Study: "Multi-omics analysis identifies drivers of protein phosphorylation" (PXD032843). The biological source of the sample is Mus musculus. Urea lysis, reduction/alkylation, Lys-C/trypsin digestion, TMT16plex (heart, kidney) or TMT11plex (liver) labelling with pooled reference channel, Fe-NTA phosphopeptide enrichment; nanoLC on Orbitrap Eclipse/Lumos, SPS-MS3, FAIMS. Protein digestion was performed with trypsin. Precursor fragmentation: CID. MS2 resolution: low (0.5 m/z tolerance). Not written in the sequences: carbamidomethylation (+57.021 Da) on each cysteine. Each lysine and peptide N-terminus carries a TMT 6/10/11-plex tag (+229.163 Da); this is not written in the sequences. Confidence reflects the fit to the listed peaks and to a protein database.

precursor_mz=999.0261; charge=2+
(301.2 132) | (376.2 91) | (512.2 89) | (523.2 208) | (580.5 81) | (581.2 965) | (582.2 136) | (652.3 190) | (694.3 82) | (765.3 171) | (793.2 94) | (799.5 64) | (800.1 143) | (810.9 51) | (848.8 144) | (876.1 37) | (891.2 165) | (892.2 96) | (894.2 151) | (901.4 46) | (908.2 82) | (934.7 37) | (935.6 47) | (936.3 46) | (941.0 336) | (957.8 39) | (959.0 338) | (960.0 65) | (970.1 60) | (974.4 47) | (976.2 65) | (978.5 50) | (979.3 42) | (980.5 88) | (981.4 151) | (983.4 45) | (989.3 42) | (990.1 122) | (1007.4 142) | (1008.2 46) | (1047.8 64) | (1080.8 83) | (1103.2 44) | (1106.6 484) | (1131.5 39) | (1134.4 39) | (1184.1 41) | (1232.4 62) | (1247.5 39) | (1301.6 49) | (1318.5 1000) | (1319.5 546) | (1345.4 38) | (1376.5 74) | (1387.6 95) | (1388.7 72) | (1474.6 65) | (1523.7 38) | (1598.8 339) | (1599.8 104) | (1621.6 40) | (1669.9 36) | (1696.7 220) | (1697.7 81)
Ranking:
#1 APNS(ph)PDVLEIEFK [99%]
Elemental formula: C82[13C]8H144N17[15N]2O29P | Calculated monoisotopic mass: 1996.0324 Da | Backbone bonds with an ion: 10 of 12 | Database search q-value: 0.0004 | Observed mass: 1996.038 Da | Residues whose order the peaks leave open: P2-N3, P5-D6
Marked peaks:
376.2	y1 +K
523.2	y2 +F
652.3	y3 +E
765.3	y4 +I
894.2	y5 +E
1007.4	y6 +L
1106.6	y7 +V
1318.5	y9 +PD
1696.7	y12 +PNS(ph)
848.8	y12 2+
301.2	b1 +A
512.2	b3 +PN
891.2	b6 +S(ph)PD
1232.4	b9 +VLE
1345.4	b10 +I
1474.6	b11 +E
1621.6	b12 +F
989.3	y6-H2O
1301.6	y9-NH3
1387.6	y10-H3PO4
694.3	y10-H3PO4 2+
1598.8	y12-H3PO4
581.2	b4-H3PO4
793.2	b6-H3PO4
1134.4	b9-H3PO4
1247.5	b10-H3PO4
1376.5	b11-H3PO4
1523.7	b12-H3PO4
800.1	y11 2+ or y12-H3PO4 2+
582.2	b4-H3PO4 M+1
892.2	b6 M+1
1008.2	y6 M+1
1319.5	y9 M+1
1388.7	y10-H3PO4 M+1
1697.7	y12 M+1